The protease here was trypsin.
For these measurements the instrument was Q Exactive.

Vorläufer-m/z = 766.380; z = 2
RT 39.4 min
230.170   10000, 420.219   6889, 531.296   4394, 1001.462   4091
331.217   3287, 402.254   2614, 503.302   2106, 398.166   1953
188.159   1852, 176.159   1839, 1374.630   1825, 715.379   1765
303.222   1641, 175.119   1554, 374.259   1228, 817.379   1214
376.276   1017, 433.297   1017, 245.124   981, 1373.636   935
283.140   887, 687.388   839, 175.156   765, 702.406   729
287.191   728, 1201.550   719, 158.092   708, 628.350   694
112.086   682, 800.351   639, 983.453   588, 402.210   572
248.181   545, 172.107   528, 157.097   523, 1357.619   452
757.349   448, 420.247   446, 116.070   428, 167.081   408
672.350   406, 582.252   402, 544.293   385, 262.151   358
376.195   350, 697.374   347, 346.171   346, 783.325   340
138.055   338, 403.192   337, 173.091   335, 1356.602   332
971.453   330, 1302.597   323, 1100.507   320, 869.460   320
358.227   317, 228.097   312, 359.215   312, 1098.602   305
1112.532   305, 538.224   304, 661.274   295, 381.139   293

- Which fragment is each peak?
  175.119 -> y_1 +R; 262.151 -> y_2 +S; 420.219 -> y_4 +GT; 817.379 -> y_8; 1001.462 -> y_10 +PS; 1201.550 -> y_12 +AE; 331.217 -> b_1 +(tmt)-T; 402.254 -> b_2 +A; 531.296 -> b_3 +E; 628.350 -> b_4 +P; 715.379 -> b_5 +S; 869.460 -> b_7 +PG; 1112.532 -> b_9 +QD; 158.092 -> y_1-NH3; 245.124 -> y_2-NH3; 346.171 -> y_3-NH3; 402.210 -> y_4-H2O; 403.192 -> y_4-NH3; 800.351 -> y_8-NH3; 983.453 -> y_10-H2O; 697.374 -> b_5-H2O; 303.222 -> a_1; 374.259 -> a_2; 503.302 -> a_3; 687.388 -> a_5; 283.140 -> int PGQ; 398.166 -> int PGQD; 582.252 -> int PSPGQD; 112.086 -> Imm-R-NH3; 230.170 -> whole tag

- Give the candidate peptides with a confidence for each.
  (tmt)-TAEPSPGQDGTSR (0.99)